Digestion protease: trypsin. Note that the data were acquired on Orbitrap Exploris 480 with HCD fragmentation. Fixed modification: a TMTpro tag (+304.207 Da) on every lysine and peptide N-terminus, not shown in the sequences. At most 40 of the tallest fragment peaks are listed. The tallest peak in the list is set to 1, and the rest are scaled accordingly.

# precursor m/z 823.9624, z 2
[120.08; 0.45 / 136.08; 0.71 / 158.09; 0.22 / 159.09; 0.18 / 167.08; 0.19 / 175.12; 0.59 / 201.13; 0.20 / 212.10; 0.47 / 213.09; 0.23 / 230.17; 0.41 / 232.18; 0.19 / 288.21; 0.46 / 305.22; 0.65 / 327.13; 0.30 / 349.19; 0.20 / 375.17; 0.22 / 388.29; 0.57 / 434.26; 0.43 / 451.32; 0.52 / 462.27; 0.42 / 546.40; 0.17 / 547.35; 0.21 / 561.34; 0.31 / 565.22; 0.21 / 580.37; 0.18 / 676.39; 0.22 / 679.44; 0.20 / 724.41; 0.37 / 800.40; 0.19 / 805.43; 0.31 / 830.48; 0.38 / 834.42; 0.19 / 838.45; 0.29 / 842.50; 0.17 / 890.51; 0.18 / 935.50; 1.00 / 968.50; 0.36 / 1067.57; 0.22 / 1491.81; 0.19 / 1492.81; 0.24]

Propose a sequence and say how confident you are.
ELEEYVEK
Conf.: good, 90%
Lower-ranked matches: -

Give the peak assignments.
136.08 is immonium Y; 305.22 is intact tag; 434.26 is b1; 451.32 is y1; 547.35 is b2; 580.37 is y2; 676.39 is b3; 679.44 is y3; 805.43 is b4; 842.50 is y4; 968.50 is b5; 1067.57 is b6

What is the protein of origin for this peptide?
Cleavage and polyadenylation specificity factor subunit 2 (Cpsf2, O35218), residues 391 to 398.

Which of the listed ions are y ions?
y1, y2, y3 and y4.

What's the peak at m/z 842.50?
Assignment for m/z 842.50: y4, i.e. the last 4 residues (YVEK), charge 1+.